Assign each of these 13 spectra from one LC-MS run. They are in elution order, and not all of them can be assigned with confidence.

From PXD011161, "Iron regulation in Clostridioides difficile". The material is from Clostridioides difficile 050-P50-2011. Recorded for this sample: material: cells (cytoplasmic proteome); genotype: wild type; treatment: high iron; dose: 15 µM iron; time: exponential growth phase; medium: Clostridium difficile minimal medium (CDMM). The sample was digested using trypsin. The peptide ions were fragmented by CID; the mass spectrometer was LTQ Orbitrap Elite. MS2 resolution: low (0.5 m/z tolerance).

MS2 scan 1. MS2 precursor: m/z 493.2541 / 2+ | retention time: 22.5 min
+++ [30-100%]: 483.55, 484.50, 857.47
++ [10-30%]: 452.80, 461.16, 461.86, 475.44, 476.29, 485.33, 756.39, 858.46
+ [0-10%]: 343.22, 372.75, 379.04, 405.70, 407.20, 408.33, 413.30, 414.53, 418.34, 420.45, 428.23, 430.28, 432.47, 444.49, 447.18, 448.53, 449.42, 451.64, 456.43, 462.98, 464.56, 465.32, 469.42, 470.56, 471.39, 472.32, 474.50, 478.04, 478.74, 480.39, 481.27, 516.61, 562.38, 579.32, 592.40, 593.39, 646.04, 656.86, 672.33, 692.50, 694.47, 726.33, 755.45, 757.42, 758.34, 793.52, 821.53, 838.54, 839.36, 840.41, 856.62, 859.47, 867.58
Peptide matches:
1. KTYAN[+0.9840]M[+15.9949]IK (95%)
Modified residues: deamidation on N5 and oxidation on M6 | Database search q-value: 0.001
Ion assignments:
484.50,precursor-H2O^2+
857.47,y7
756.39,y6
858.46,y7 isotope
407.20,y3
579.32,b5
757.42,y6 isotope
840.41,y7-NH3
593.39,y5
408.33,y3 isotope

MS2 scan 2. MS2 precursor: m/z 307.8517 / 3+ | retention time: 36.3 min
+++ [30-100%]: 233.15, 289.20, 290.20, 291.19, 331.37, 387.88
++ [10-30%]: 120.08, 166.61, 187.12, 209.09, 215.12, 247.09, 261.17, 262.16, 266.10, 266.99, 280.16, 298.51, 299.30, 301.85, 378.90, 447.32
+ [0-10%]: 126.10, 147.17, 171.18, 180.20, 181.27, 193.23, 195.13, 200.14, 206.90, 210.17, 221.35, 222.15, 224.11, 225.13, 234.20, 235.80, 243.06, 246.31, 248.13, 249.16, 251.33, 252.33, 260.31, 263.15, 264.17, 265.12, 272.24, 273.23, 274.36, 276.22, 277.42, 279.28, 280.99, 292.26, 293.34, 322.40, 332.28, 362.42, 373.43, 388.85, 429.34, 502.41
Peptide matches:
1. FLTLN[+0.9840]GKK (95%)
Modified residues: deamidation on N5 | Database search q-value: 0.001
Ion assignments:
331.37,y6^2+
233.15,a2
387.88,y7^2+
261.17,b2
447.32,y4
120.08,immonium F
166.61,y3^2+
224.11,y4^2+
147.17,y1

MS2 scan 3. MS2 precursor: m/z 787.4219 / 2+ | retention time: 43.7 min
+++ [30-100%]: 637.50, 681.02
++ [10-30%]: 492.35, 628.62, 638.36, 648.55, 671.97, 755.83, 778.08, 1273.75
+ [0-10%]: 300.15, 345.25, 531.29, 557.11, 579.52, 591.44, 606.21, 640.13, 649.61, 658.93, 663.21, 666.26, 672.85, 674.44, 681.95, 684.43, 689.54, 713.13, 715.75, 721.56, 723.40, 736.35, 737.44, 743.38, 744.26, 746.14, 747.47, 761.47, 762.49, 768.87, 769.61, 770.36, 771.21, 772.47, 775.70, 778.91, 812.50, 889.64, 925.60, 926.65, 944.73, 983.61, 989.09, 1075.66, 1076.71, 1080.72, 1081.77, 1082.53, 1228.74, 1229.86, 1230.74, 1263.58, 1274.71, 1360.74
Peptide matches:
1. VLSPTGEQLGVM[+15.9949]PTK isolated at M+1 (99%)
Modified residues: oxidation on M12 | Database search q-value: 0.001
Ion assignments:
637.50,y12^2+
681.02,y13^2+
671.97,y13-H2O^2+
778.08,precursor-H2O^2+
1273.75,y12
628.62,y12-H2O^2+
492.35,y4
648.55,y6
684.43,b7
345.25,y3
1081.77,b11
1075.66,y10
761.47,y7
889.64,y8
1274.71,y12 isotope
1228.74,b12
300.15,b3
1229.86,b12 isotope
591.44,y5
925.60,b9
812.50,b8
762.49,y7 isotope
1076.71,y10 isotope
1360.74,y13

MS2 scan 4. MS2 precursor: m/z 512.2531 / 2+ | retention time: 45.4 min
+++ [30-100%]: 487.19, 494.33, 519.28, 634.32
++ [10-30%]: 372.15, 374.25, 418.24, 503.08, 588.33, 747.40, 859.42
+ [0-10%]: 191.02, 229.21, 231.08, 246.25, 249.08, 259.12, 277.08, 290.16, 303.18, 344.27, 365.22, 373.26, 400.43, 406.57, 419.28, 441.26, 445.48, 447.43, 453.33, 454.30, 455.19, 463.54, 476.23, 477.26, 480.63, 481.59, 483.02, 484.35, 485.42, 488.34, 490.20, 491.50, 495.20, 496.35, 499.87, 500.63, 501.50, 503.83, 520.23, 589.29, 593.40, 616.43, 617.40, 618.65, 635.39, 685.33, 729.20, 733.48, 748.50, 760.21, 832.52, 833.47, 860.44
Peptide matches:
1. EFLDTN[+0.9840]GVK (99%)
Modified residues: deamidation on N6 | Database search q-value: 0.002
Ion assignments:
634.32,y6
519.28,y5
487.19,b4-H2O
503.08,precursor-H2O^2+
418.24,y4
374.25,y7^2+
372.15,b3-H2O
588.33,b5-H2O
747.40,y7
859.42,b8-H2O
635.39,y6 isotope
303.18,y3
488.34,b4-H2O isotope
520.23,y5 isotope
259.12,b2-H2O
589.29,b5-H2O isotope
277.08,b2
249.08,a2
748.50,y7 isotope
373.26,b3-H2O isotope
229.21,y2-NH3
419.28,y4 isotope

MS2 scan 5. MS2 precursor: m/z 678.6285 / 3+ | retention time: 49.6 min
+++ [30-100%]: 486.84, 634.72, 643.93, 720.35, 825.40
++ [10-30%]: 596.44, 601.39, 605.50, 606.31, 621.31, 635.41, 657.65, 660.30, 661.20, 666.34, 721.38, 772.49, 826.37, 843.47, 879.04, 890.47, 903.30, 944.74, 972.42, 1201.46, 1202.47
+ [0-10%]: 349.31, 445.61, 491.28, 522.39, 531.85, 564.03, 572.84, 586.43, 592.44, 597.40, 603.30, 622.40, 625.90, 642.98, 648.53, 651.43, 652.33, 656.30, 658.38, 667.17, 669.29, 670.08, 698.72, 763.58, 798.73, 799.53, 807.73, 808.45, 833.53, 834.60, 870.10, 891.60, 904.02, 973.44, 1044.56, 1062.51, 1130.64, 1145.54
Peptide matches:
1. EN[-17.0265]GHTVGFM[+15.9949]GDGINDAAAMK (65%)
2. something else (35%)
Ion assignments:
720.35,y7
825.40,b8
486.84,b9^2+
843.47,b17^2+
879.04,b18^2+
890.47,y9
657.65,b13^2+
721.38,y7 isotope
972.42,b9
1201.46,b12
606.31,y6
621.31,b6
601.39,b12^2+
660.30,b7-H2O
1202.47,b12 isotope
826.37,b8 isotope
605.50,y12^2+
596.44,y12-H2O^2+
772.49,b15^2+
807.73,y16^2+ or b16^2+
1062.51,y11
870.10,b18-H2O^2+
834.60,b17-H2O^2+
572.84,b11^2+
603.30,b6-H2O
531.85,y11^2+
349.31,y3
833.53,y8
592.44,b12-H2O^2+
891.60,y9 isotope
491.28,y5
622.40,b6 isotope
973.44,b9 isotope

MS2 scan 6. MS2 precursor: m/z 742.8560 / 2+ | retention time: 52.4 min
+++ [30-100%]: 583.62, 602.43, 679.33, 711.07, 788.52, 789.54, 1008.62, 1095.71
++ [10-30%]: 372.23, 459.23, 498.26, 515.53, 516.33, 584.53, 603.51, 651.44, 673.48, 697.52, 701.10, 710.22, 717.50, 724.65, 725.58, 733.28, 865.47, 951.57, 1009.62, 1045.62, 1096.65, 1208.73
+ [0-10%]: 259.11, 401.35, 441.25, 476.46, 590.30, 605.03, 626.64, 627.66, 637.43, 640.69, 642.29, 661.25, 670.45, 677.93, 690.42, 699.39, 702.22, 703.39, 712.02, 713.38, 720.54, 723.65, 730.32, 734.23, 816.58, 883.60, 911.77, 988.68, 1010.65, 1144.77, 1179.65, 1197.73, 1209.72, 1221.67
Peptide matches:
1. EM[+15.9949]ISGYN[+0.9840]ASNIIR (99%)
Modified residues: oxidation on M2 and deamidation on N7 | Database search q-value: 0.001
Ion assignments:
788.52,y7
1095.71,y10
602.43,y5
1008.62,y9
789.54,y7 isotope
679.33,b6-H2O
951.57,y8
1096.65,y10 isotope
1009.62,y9 isotope
516.33,b5-H2O
673.48,y6
1208.73,y11
459.23,b4-H2O
603.51,y5 isotope
515.53,y4
697.52,b6
372.23,b3-H2O
865.47,b8-H2O
1179.65,b11-H2O
605.03,y11^2+
883.60,b8
259.11,b2-H2O
1209.72,y11 isotope
476.46,y8^2+
401.35,y3
1197.73,b11

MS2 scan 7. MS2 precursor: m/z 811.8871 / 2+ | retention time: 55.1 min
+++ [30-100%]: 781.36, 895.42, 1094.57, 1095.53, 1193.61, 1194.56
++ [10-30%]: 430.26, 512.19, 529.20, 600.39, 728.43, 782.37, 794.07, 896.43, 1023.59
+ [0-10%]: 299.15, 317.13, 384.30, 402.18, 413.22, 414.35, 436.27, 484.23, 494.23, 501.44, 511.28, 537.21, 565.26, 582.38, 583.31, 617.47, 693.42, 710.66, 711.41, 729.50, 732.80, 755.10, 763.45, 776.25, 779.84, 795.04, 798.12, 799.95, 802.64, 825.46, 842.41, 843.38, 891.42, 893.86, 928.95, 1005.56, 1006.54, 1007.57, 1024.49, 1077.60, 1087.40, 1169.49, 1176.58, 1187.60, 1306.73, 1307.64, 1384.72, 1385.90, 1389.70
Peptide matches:
1. N[+0.9840]SNIVAQNPFTSDSK (55%)
2. NSN[+0.9840]IVAQNPFTSDSK (40%)
Ion assignments (first sequence):
1094.57,y10
1193.61,y11
781.36,y7
1095.53,y10 isotope
895.42,y8
1194.56,y11 isotope
1023.59,y9
529.20,b5
896.43,y8 isotope
430.26,b4
728.43,b7
512.19,b5-NH3 or y9^2+
782.37,y7 isotope
600.39,b6
413.22,b4-NH3
842.41,b8
1024.49,y9 isotope
317.13,b3
537.21,y5
1006.54,y9-NH3
825.46,b8-NH3
299.15,b3-H2O
1176.58,y11-NH3
583.31,b6-NH3
1389.70,b13
1187.60,b11
1306.73,y12
511.28,b5-H2O
1007.57,y9-NH3 isotope
1005.56,y9-H2O
582.38,b6-H2O
1169.49,b11-H2O
729.50,b7 isotope
402.18,a4
1077.60,y10-NH3
763.45,y7-H2O
843.38,b8 isotope
1307.64,y12 isotope
436.27,y4
414.35,b4-NH3 isotope

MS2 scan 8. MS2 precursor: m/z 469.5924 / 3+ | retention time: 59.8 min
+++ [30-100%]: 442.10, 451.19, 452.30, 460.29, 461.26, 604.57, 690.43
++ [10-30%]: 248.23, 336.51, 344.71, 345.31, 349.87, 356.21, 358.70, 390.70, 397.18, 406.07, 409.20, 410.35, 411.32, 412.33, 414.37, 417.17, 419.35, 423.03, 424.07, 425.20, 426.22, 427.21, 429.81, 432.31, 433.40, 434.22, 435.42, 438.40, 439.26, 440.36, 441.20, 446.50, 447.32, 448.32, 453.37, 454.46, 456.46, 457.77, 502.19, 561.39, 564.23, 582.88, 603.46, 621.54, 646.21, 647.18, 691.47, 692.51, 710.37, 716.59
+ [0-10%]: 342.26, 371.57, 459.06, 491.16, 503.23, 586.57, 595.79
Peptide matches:
1. IKMETIEEAITK isolated at M+1 (99%)
Modified residues: none | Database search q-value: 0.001
Ion assignments:
690.43,y6
561.39,y5
582.88,y10^2+
603.46,b5
358.70,b6^2+
691.47,y6 isotope
647.18,y11^2+
716.59,b6
502.19,b4
248.23,y2
432.31,y4

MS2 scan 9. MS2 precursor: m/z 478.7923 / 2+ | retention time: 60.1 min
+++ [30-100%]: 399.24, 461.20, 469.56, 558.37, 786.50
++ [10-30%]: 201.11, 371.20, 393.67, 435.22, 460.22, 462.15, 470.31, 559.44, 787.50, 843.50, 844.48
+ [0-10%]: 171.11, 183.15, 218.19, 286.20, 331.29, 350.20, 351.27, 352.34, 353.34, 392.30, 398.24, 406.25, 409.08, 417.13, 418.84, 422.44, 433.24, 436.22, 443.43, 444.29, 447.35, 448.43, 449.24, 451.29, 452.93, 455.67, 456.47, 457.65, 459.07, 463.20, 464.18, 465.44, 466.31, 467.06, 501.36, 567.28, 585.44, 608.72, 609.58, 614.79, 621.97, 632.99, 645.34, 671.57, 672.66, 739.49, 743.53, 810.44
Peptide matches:
1. LGN[+0.9840]LGGLIAK (99%)
Modified residues: deamidation on N3 | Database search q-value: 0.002
Ion assignments:
558.37,y6
469.56,precursor-H2O^2+
786.50,y8
399.24,b4
843.50,y9
559.44,y6 isotope
371.20,a4
393.67,y8^2+
201.11,y2-NH3
787.50,y8 isotope
844.48,y9 isotope
422.44,y9^2+
501.36,y5
286.20,b3
171.11,b2
444.29,y4
739.49,b8
331.29,y3
218.19,y2
810.44,b9

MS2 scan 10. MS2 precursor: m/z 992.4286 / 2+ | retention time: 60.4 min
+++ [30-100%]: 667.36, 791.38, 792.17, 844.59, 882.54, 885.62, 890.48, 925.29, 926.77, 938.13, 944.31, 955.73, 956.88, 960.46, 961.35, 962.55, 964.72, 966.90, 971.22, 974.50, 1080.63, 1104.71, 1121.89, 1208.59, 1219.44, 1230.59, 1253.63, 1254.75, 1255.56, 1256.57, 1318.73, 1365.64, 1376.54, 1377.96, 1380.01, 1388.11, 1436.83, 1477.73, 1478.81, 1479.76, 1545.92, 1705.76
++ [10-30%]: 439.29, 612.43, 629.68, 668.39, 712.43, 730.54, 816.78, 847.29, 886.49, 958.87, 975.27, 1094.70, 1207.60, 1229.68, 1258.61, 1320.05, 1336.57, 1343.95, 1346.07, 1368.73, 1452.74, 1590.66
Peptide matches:
1. NYDITFDNDAM[+15.9949]VEYTR isolated at M+1 (99%)
Modified residues: oxidation on M11 | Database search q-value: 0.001
Ion assignments:
885.62,y7
667.36,y5
1705.76,y14
1376.54,y11
1477.73,y12
1229.68,y10
730.54,y12-H2O^2+
886.49,y7 isotope
439.29,y3
668.39,y5 isotope
1590.66,y13

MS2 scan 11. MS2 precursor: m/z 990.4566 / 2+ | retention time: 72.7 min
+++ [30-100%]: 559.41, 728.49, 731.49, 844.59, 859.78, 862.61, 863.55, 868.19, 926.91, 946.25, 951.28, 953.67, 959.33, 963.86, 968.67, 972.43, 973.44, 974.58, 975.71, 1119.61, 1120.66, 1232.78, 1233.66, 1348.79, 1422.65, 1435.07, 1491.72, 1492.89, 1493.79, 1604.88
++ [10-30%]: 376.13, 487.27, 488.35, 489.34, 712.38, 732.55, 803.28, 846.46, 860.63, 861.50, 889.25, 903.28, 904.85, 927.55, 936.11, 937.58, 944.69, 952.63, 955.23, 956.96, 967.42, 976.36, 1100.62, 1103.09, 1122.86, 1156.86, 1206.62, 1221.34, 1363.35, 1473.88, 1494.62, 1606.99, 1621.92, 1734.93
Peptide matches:
1. N[+0.9840]M[+15.9949]LLGSDLEQMGDAELAR (85%)
2. NM[+15.9949]LLGSDLEQ[+0.9840]MGDAELAR (5%)
Modified residues: deamidation on N1 and oxidation on M2 | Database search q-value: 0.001
Ion assignments (first sequence):
1491.72,y14
1492.89,y14 isotope
862.61,y8
1119.61,y10
731.49,y7
859.78,y16^2+
1232.78,y11
1604.88,y15
1120.66,y10 isotope
559.41,y5
1233.66,y11 isotope
861.50,b8
1621.92,b15
489.34,b4
488.35,y4
1473.88,y14-H2O
1100.62,b10-H2O
803.28,y15^2+
376.13,b3
1734.93,b16
732.55,y7 isotope

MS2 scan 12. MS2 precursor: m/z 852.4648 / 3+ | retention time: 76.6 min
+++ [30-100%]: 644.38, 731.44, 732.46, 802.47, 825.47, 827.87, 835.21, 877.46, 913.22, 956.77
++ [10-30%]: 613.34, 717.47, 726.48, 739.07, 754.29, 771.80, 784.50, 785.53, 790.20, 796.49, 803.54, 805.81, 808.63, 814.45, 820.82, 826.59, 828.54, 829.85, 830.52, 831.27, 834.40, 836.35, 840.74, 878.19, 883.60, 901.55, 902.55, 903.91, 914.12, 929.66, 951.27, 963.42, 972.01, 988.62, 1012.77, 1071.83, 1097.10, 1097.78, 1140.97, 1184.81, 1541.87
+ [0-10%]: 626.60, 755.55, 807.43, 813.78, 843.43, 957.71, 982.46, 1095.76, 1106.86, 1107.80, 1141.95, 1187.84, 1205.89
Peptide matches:
1. AVN[+0.9840]DIVLVGSTSIVDGLVASPLASEK (80%)
2. something else (20%)
Ion assignments:
731.44,y7
913.22,b19^2+
956.77,b20^2+
825.47,b8
877.46,b18^2+
644.38,y6
802.47,y8
827.87,b17^2+
732.46,y7 isotope
901.55,y9
826.59,b8 isotope
1097.10,b23^2+
803.54,y8 isotope
902.55,y9 isotope
1541.87,b16
1140.97,b24^2+
613.34,b6
726.48,b7
972.01,y20^2+

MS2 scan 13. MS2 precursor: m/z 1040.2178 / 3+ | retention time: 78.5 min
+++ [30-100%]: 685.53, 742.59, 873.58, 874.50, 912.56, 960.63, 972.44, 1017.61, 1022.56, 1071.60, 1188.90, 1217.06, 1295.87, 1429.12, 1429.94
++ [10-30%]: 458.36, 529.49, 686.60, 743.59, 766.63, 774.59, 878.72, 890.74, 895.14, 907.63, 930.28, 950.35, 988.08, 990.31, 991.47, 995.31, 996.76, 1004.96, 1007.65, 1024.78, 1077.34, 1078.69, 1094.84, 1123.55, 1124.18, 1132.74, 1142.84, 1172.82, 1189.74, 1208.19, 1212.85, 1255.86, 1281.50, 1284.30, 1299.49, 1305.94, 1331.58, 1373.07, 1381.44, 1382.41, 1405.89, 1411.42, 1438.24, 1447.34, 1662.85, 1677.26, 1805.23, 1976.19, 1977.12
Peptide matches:
1. VVDPEVAYVVTDM[+15.9949]LESVITEGIGGVATLPK isolated at M+1 (90%)
Modified residues: oxidation on M13 | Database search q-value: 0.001
Ion assignments:
1429.12,b28-H2O^2+
972.44,b9
742.59,y8
912.56,y10
1217.06,b23^2+
685.53,y7
1188.90,b22^2+
873.58,b8
1071.60,b10
1977.12,b18 isotope
1123.55,y22^2+ or b21-H2O^2+
1172.82,b11
529.49,y5
1976.19,b18
686.60,y7 isotope
1381.44,b27^2+
1208.19,b23-H2O^2+
1094.84,b20-H2O^2+
743.59,y8 isotope
1142.84,y12
458.36,y4
774.59,b14^2+
1255.86,y13